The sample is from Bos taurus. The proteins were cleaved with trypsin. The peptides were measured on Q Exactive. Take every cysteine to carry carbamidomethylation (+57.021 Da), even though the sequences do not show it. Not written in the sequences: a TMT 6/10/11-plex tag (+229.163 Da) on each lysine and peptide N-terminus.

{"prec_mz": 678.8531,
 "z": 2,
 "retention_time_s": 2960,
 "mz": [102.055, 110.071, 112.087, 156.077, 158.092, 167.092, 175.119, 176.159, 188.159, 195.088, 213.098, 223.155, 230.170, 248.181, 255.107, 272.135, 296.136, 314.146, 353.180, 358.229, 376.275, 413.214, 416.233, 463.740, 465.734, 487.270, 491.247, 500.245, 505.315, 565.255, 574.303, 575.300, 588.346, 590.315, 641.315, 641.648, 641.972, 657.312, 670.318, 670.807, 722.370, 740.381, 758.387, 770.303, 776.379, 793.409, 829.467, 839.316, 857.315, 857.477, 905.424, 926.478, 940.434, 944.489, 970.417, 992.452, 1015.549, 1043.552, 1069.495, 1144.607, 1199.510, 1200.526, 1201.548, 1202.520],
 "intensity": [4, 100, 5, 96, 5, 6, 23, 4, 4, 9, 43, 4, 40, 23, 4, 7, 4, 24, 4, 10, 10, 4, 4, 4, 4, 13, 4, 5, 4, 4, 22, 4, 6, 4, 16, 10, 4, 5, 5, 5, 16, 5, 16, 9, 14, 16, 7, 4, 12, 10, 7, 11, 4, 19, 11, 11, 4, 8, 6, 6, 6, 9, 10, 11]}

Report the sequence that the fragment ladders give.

Precursor at m/z 678.8531 and 2+, hence neutral mass 1355.692 Da.

y series, C-terminal end first, starting from the mass of water plus a proton (19.018):
y1 156.077: +137.059 = H
y2 213.098: +57.021 = G
y3 314.146: +101.048 = T
y4 413.214: +99.068 = V
y5 500.245: +87.031 = S
What remains between the final y ion and the whole peptide (MH+)? 856.45 = a stretch of undetermined residues

The b series is read from the N-terminus and starts from a proton (1.007):
b1 358.229: +357.222 = Q with the terminal +229.16
b2 487.270: +129.041 = E
b3 574.303: +87.033 = S
b5 758.387: +184.084 = a gap that may be P + S (this step gives no order)
b7 944.489: +186.102 = a gap that may be S + V (this step gives no order)
b8 1043.552: +99.063 = V
b9 1144.607: +101.055 = T
From the end of the b ladder to the whole peptide (MH+, less water): 194.08 = a gap that may be G + H (this step gives no order)

From b 758.387, y 500.245 and the neutral mass: 99.07 = V

The steps fix QES<gap 184.084>VSVTGH, where a mass stands for residues that they leave open.

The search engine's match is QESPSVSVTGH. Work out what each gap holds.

184.084 Da is PS, whose residues add up to 184.085.
The whole peptide comes to 1355.688 Da, against 1355.692 measured.

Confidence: very high
Peak labels: Imm-E (102.055) | Imm-H (110.071) | y1 (156.077) | y2-H2O (195.088) | y2 (213.098) | tag ion (230.170) | y3-H2O (296.136) | y3 (314.146) | b1 (358.229) | y4 (413.214) | b2 (487.270) | y5 (500.245) | b3 (574.303) | b5-H2O (740.381) | b5 (758.387) | b7-H2O (926.478) | b7 (944.489) | b8 (1043.552) | b9 (1144.607)